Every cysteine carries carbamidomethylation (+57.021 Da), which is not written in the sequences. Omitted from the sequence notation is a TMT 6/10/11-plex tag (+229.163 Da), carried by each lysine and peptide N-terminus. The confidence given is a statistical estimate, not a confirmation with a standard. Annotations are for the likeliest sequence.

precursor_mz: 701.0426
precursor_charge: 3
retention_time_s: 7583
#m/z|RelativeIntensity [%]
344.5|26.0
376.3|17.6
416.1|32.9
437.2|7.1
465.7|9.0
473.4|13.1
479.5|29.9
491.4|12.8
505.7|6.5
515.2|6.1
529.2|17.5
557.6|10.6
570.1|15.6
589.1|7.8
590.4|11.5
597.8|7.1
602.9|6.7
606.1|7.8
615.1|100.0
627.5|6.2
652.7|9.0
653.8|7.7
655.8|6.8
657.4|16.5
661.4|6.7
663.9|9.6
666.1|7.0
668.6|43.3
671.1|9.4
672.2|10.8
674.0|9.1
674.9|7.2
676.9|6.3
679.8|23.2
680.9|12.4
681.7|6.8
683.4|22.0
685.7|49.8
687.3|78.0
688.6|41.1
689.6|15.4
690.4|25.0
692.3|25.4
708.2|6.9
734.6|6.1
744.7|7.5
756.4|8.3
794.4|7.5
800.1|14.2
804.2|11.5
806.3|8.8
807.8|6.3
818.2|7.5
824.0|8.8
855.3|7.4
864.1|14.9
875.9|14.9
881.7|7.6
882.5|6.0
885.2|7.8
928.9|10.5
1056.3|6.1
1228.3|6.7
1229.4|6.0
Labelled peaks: 376.3 -> y1, 491.4 -> y2, 590.4 -> y3, 687.3 -> y4, 344.5 -> y4²⁺, 479.5 -> b6²⁺, 529.2 -> b7²⁺, 557.6 -> b8²⁺, 615.1 -> b9²⁺, 708.2 -> b10²⁺, 756.4 -> b11²⁺, 806.3 -> b12²⁺, 473.4 -> y2-H2O, 794.4 -> y12-H2O²⁺
Hits:
* HELSNFVGDWPVDK: very high, 99%
Modifications: only the fixed ones
Chemical formula: C91[13C]8H147N21[15N]2O27
Monoisotopic mass: 2100.1046 Da
Precursor error: +0.7 ppm
Matched intensity: 36%
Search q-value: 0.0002
Protein match: NEDD4-binding protein 2 (N4BP2, Q86UW6)
Neutral mass: 2100.106 Da
Order taken from the database: H1-F6

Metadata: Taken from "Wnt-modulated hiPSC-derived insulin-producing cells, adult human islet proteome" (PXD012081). Sample source (organism): Homo sapiens. Sample details: run type: fraction series; material: hiPSC-derived pancreatic endocrine cells and adult pancreatic islets (mixed in TMT pool); extract: basic pH reversed-phase peptide fraction. Proteins were cut into peptides with trypsin. The instrument was Orbitrap Fusion, and the fragmentation method was CID. Expect fragment mass errors of up to 0.5 m/z.